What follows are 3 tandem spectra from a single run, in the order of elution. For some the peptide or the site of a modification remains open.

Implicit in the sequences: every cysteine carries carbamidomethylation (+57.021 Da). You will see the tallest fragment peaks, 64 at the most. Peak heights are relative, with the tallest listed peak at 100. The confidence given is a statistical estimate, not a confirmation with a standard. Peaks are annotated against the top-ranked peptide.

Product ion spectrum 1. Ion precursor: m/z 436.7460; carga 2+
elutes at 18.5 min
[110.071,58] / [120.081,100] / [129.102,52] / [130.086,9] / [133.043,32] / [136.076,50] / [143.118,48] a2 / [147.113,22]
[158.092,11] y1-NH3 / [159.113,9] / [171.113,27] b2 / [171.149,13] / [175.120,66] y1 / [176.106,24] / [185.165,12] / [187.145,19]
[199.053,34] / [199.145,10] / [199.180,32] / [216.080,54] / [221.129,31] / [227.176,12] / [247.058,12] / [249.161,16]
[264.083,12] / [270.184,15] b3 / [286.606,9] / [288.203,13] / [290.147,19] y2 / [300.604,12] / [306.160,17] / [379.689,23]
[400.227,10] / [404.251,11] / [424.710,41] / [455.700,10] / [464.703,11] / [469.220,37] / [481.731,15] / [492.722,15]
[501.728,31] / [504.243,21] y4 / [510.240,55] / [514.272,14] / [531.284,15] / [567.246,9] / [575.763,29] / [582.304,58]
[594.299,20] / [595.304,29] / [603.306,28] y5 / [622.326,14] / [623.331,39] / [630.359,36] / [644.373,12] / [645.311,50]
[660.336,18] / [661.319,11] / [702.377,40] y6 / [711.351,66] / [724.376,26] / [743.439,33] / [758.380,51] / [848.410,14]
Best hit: AVVVVDDR
Posterior probability: 0.75

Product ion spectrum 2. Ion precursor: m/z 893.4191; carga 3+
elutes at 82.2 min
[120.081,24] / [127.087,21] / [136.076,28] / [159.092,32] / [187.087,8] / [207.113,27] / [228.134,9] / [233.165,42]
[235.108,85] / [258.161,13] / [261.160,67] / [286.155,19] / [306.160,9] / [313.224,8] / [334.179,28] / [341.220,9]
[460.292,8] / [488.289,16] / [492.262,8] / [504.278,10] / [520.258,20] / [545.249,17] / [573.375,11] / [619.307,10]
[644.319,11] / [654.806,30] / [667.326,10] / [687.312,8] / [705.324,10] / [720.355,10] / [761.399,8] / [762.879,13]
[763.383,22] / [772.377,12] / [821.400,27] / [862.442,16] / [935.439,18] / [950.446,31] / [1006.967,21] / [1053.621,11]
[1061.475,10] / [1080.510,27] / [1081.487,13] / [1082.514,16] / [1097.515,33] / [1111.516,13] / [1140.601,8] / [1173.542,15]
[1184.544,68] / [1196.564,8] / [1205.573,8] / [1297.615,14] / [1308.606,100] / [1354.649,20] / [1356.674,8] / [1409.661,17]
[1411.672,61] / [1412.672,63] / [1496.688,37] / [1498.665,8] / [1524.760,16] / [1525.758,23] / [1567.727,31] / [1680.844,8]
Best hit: unidentified
A peptide near this m/z would explain some peaks: LFIGGLSFETTDESLR (2+, m/z 892.96): b2 at 261.160; b5 at 488.289; y4 at 504.278; y5 at 619.307; y6 at 720.355; y7 at 821.400; y8 at 950.446; y9 at 1097.515; y10 at 1184.544; y12 at 1354.649; y13 at 1411.672; y14 at 1524.760

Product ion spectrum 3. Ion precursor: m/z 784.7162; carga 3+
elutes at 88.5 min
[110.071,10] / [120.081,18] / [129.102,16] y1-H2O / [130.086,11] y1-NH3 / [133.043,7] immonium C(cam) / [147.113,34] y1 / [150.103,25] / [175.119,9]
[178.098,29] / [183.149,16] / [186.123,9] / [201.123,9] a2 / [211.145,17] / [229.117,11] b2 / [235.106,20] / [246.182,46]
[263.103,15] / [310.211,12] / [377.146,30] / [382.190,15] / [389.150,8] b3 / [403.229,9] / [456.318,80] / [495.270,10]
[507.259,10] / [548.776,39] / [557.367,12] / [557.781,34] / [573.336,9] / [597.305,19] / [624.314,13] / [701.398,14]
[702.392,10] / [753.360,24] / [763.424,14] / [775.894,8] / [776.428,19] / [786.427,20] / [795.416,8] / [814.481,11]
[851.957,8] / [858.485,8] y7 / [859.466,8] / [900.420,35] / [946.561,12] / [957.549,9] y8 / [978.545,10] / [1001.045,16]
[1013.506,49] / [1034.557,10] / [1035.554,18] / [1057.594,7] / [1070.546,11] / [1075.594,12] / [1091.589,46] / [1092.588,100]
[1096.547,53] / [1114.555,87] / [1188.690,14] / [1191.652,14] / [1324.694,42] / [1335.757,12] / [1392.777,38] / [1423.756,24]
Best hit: VECMMLCEGTAIVLDMVRPK
Posterior probability: 0.90
Formula: C98H170N26O30S5; Mass error: +3.7 ppm; Intensity explained: 8%
Apparently also in the isolation window: DFNVGGYIQAVLDR (2+, m/z 783.90): y1 at 175.119; b2 at 263.103; b3 at 377.146; y3 at 403.229; y5 at 573.336; y6 at 701.398; y7 at 814.481; y9 at 1034.557; y10 at 1091.589

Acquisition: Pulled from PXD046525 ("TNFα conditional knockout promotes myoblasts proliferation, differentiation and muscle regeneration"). The sample originates from Mus musculus. Recorded for this sample: material: primary myoblasts; genotype: floxed control (Tnf flox); time: 2 days differentiation; extract: nuclear protein fraction. Digestion: trypsin. MS instrument: Orbitrap Exploris 480 | fragmentation: HCD.